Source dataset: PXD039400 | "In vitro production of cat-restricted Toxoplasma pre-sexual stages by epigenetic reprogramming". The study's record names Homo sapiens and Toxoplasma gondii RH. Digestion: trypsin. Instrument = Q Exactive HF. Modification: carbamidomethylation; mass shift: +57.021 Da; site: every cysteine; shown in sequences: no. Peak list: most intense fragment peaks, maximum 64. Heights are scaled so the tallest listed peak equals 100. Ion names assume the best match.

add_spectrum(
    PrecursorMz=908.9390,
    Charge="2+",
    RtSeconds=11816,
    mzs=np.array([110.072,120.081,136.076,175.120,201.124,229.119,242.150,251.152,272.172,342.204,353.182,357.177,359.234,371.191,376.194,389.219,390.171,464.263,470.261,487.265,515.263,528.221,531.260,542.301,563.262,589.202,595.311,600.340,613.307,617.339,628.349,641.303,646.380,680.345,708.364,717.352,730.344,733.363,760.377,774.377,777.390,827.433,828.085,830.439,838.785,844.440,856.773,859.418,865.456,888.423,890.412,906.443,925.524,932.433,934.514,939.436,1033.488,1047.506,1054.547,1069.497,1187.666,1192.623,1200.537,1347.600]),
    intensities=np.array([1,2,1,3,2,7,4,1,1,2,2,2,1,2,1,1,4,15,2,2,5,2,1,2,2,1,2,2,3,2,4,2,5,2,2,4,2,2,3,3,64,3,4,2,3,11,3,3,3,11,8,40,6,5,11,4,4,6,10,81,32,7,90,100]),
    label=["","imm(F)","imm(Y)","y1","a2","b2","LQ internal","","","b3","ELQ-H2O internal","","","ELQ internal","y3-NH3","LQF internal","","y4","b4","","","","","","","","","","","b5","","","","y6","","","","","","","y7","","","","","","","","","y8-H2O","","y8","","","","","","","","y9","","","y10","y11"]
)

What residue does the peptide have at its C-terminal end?
Arginine, written R.

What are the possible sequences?
* VELQFMYEPTDAAFR | high

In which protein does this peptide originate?
Putative transmembrane protein (TGRH88_000140, A0A7J6KEI3, Toxoplasma gondii), residues 406 to 420 (other genes whose proteins hold it: 1).